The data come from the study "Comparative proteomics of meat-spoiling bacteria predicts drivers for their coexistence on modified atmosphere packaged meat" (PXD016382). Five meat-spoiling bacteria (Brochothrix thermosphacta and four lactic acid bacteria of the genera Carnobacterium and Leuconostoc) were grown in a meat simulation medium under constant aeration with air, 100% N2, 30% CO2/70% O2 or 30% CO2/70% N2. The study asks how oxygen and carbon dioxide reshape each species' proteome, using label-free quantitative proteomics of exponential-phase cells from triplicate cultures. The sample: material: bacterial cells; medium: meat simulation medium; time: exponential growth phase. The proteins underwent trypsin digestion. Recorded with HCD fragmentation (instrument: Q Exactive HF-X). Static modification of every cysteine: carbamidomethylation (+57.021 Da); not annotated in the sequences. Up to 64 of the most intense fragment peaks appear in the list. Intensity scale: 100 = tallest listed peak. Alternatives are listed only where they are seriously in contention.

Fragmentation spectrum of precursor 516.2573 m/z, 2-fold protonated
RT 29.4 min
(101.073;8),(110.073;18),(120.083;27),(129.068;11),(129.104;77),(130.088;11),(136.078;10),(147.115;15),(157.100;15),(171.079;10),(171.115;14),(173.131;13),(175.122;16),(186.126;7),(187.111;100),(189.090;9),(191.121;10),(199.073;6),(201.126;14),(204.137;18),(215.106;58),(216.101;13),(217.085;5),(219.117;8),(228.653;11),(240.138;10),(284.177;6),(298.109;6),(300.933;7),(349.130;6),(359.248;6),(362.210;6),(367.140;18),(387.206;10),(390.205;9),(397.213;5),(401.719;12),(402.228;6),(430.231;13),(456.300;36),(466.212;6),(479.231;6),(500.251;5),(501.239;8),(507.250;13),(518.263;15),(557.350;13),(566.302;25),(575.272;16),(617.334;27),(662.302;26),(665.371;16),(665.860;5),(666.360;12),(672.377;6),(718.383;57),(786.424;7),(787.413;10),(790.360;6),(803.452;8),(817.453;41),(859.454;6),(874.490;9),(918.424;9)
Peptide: LGAQSGMPDR 90%
Mods: none
Elemental formula: C41H70N14O15S
Theoretical neutral mass: 1030.4866 Da
Mass error: +13.0 ppm
Explained intensity: 12%
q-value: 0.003
Protein: Ribokinase (rbsK, A0A1D2K6W5)
Location: 275-284
Order not shown by the fragments: G6-M7, P8-D9
Fragment assignments:
- 662.30: y6
- 575.27: y5
- 175.12: y1
- 171.12: b2
- 507.25: parent-H2O²⁺
- 387.21: y3
- 918.42: y9
- 101.07: imm. Q
- 790.36: y7
Likely also present: DVVTVQNEK/2 at m/z 516.28, with y1 147.12, b2 215.11, y3 390.21, y4 518.26, y5 617.33, y6 718.38, y7 817.45